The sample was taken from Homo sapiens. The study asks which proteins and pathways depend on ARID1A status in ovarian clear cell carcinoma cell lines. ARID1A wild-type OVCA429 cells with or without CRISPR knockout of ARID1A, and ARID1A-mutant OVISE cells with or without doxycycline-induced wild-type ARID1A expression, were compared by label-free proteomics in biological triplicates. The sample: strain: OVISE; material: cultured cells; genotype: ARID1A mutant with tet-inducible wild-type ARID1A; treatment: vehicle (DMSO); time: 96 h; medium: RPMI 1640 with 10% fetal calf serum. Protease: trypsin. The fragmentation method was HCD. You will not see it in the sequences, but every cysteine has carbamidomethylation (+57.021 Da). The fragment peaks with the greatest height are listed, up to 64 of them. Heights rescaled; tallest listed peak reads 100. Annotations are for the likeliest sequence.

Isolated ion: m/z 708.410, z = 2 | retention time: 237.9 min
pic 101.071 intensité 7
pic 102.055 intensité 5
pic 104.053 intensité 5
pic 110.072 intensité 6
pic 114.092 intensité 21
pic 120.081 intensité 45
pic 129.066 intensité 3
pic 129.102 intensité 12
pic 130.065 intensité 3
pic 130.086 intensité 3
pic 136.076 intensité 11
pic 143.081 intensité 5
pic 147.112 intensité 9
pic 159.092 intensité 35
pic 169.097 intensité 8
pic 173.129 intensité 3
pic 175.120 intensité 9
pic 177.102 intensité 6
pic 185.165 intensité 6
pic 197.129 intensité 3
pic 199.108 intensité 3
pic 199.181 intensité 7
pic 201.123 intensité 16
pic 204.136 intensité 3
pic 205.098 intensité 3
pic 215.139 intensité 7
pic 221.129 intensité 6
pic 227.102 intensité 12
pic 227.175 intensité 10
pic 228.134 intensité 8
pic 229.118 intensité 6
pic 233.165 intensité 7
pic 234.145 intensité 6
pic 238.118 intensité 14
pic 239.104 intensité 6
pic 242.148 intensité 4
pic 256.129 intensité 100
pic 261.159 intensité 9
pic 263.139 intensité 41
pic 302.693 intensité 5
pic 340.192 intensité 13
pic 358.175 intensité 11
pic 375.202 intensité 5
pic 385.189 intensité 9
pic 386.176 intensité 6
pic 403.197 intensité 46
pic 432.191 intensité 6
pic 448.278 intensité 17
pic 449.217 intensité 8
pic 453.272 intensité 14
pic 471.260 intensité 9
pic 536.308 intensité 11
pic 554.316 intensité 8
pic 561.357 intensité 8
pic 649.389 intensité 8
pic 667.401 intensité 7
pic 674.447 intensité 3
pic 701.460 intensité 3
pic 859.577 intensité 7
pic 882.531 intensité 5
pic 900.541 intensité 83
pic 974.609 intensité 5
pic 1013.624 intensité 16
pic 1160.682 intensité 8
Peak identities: 102.055 E immonium, 114.092 a1, 120.081 F immonium, 129.102 y1-H2O, 130.086 y1-NH3, 147.112 y1, 173.129 internal-LS-CO, 197.129 internal-IT-H2O, 199.108 internal-PE-CO, 199.181 internal-II-CO, 201.123 internal-LS, 215.139 internal-IT, 227.102 internal-PE, 227.175 internal-II, 228.134 a2, 233.165 internal-FL-CO, 234.145 y2, 238.118 b2-H2O, 239.104 b2-NH3, 256.129 b2, 261.159 internal-FL, 375.202 a3, 385.189 b3-H2O, 386.176 b3-NH3, 403.197 b3, 448.278 y4, 453.272 internal-LPEI, 554.316 internal-PEIIT, 561.357 y5, 667.401 internal-PEIITL, 674.447 y6, 882.531 y8-H2O, 900.541 y8, 1013.624 y9, 1160.682 y10
Interpretation: [+42.0106]-VNFLPEIITLSK
ID confidence: 99%
Other possibilities: nothing close
PTMs: acetylation on the N-terminus | Chemical formula: C67H110N14O19 | Theoretical neutral mass: 1414.8072 Da | Explained intensity: 68% | Protein: Cytoplasmic dynein 1 heavy chain 1 (DYNC1H1, Q14204) | Residues: 737-748 | Organism: Homo sapiens | Stretches of unproven order: V1-N2, P5-E6, T9-L10